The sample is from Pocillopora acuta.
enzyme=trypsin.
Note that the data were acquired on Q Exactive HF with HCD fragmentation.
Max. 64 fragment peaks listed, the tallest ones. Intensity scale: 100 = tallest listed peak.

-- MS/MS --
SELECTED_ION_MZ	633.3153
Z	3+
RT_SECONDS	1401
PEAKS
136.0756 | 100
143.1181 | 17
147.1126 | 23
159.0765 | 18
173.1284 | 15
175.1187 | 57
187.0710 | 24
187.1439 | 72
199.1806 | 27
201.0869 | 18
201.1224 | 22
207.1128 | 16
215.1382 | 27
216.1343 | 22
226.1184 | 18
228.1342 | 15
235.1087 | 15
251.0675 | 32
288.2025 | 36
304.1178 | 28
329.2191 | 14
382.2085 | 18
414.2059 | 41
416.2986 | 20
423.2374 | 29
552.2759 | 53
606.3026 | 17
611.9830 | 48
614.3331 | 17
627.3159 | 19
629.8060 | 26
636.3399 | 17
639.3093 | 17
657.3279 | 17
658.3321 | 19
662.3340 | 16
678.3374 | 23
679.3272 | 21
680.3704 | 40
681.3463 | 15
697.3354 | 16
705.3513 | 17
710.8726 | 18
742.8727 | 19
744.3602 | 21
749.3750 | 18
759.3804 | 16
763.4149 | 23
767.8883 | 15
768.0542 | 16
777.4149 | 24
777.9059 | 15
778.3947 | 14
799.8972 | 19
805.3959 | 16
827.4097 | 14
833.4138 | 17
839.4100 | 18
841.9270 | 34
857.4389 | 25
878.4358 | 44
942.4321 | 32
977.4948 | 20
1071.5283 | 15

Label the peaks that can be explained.
a2 at 159.0765 | y1 at 175.1187 | b2 at 187.0710 | b4 at 414.2059 | y3 at 423.2374 | y4 at 552.2759 | precursor-CH4SO^3 at 611.9830 | precursor-H2O^3 at 627.3159 | b6-H2O at 639.3093 | b6 at 657.3279 | y5 at 680.3704 | y12-CH4SO^2 at 710.8726 | y12^2 at 742.8727 | b7 at 744.3602 | y6-CH4SO at 763.4149 | y13^2 at 799.8972 | y6 at 827.4097 | b8-H2O at 839.4100 | b8 at 857.4389 | y7-CH4SO at 878.4358 | y7 at 942.4321 | b10 at 1071.5283

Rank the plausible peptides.
ADINKDSLVDM[+15.9949]KEFTR (99%)

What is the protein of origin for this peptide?
EF-hand domain-containing protein (pdam_00011430, A0A3M6URJ8, Pocillopora damicornis), residues 176 to 191.